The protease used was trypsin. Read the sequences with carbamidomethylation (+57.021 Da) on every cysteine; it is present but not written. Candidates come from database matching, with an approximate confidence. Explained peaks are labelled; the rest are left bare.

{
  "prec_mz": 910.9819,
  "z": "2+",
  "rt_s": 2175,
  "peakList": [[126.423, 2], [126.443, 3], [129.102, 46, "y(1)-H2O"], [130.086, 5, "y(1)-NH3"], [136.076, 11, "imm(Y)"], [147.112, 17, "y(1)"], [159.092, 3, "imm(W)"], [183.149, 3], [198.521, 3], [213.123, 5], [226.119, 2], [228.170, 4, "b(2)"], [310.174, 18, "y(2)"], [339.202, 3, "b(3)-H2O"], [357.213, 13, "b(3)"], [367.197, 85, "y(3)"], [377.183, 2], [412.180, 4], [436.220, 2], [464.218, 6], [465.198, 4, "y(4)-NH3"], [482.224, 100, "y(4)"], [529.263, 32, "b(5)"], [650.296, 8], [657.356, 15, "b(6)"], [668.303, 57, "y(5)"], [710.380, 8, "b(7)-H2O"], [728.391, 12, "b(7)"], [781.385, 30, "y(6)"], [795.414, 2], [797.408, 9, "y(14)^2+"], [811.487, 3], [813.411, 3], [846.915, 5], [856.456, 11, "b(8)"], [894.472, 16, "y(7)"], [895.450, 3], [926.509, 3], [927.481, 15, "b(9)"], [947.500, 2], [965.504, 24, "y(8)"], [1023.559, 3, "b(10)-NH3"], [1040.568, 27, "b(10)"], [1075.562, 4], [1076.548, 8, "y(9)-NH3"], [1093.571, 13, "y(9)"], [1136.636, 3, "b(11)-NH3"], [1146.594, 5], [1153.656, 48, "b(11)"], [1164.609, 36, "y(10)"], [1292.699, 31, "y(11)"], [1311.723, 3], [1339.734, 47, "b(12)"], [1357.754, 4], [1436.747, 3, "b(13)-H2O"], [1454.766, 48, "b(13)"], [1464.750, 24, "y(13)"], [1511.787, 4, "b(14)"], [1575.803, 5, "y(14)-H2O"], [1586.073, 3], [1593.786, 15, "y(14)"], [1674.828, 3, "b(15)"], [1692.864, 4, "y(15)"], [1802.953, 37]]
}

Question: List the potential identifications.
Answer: KVEGDKAQALLWN(+0.98)GYK
Certainty: very strong, 99%

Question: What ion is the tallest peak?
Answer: The identity of the m/z 482.224 peak is y(4): the last 4 residues (NGYK), charge 1+.

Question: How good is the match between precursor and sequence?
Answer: The m/z should be 910.9807 in theory, so the error is +1.3 ppm.

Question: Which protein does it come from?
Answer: Autophagy-related protein 27 (SMACR_07783, A0A8S8ZI10), residues 223 to 238.

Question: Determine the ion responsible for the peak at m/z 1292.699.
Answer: The peak at m/z 1292.699 comes from y(11), that is, the last 11 residues (KAQALLWNGYK), charge 1+.